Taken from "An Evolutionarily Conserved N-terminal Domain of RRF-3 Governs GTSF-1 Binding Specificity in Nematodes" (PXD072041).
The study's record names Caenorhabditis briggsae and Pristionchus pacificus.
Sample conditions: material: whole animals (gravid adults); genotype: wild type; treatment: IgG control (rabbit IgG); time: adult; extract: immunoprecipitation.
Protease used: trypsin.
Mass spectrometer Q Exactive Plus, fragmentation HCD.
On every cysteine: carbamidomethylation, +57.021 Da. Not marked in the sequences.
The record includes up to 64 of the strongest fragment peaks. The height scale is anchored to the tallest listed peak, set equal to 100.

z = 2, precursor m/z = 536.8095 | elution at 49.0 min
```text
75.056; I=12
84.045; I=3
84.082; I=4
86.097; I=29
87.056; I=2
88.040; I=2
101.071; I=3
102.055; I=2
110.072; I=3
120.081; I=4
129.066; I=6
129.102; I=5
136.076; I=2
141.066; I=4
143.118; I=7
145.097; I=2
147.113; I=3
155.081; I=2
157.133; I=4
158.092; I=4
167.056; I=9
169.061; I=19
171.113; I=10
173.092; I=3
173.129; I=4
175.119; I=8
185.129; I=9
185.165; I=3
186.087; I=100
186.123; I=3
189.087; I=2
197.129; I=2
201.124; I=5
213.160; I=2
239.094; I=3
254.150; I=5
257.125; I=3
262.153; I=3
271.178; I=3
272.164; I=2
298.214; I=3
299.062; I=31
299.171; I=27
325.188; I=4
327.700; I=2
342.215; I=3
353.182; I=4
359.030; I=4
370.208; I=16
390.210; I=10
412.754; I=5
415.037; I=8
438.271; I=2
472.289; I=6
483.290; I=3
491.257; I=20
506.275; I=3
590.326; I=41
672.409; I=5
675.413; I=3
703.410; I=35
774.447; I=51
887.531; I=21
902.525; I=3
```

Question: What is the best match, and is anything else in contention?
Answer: GQIAIVTGASR
Certainty: very strong

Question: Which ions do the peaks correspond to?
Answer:
186.087 → b2
774.447 → y8
590.326 → y6
703.410 → y7
86.097 → L/I immonium
299.171 → b3
887.531 → y9
491.257 → y5
169.061 → b2-NH3
370.208 → b4
390.210 → y4
185.129 → internal-IA
175.119 → y1
129.066 → internal-GA
201.124 → internal-VT
173.129 → internal-VT-CO
158.092 → a2
157.133 → internal-IA-CO
353.182 → b4-NH3
262.153 → y2
84.045 → Q-NH3 immonium
483.290 → b5
342.215 → a4
185.165 → internal-IV-CO
101.071 → Q immonium
298.214 → internal-IAI
271.178 → a3
213.160 → internal-IV

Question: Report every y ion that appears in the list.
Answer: y1, y2, y4, y5, y6, y7, y8 and y9.

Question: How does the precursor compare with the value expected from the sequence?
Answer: The error is +0.7 ppm relative to the theoretical m/z of 536.8091.

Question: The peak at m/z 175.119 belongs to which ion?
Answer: For m/z 175.119, the assignment is y1: the last residue (R), charge 1+.